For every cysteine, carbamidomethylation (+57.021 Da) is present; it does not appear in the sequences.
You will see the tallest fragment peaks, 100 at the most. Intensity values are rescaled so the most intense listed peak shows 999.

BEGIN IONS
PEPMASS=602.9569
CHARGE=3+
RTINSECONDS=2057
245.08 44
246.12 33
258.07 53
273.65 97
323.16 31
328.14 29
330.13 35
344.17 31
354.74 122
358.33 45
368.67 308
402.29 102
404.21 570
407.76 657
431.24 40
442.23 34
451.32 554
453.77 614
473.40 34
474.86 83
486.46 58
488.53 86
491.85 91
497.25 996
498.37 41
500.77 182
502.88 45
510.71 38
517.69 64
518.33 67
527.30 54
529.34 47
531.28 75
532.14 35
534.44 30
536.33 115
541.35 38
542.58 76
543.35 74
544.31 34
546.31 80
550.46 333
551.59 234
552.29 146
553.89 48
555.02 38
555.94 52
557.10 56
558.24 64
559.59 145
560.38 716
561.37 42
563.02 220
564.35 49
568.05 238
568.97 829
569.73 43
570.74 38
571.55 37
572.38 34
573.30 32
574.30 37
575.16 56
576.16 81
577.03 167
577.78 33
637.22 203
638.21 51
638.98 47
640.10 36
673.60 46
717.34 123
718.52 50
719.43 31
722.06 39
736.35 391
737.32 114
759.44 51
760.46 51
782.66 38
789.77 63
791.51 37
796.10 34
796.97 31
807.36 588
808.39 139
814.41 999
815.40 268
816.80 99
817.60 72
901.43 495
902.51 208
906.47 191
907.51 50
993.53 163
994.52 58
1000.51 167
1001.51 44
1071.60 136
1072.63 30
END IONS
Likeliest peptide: HANPCGVAVSPDAEGGIR (confidence 99%)
Modified residues: only the fixed ones
Molecular formula: C74H119N25O26S
Calculated mass: 1805.8479 Da
Error: +0.5 ppm
Explained intensity: 61%
Bond coverage: 10 of 17
Stretches of unproven order: H1-N3, P4-G6, D12-A13, G15-I17
Matched peaks: 323.16 [b(3)] | 368.67 [b(7)^2] | 402.29 [y(4)] | 404.21 [b(8)^2] | 407.76 [y(8)^2] | 451.32 [y(9)^2] | 453.77 [b(9)^2] | 491.85 [y(10)-H2O^2] | 497.25 [b(10)^2] | 500.77 [y(10)^2] | 531.28 [y(5)] | 532.14 [y(5)+i] | 536.33 [y(11)^2] | 577.03 [y(12)-H2O^2] | 637.22 [b(6)] | 638.21 [b(6)+i] | 717.34 [y(7)] | 718.52 [y(7)+i] | 736.35 [b(7)] | 737.32 [b(7)+i] | 807.36 [b(8)] | 808.39 [b(8)+i] | 814.41 [y(8)] | 815.40 [y(8)+i] | 816.80 [b(17)^2] | 901.43 [y(9)] | 902.51 [y(9)+i] | 906.47 [b(9)] | 907.51 [b(9)+i] | 993.53 [b(10)] | 994.52 [b(10)+i] | 1000.51 [y(10)] | 1001.51 [y(10)+i] | 1071.60 [y(11)] | 1072.63 [y(11)+i]

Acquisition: The digestion used trypsin. MS2 resolution: low (0.5 m/z tolerance).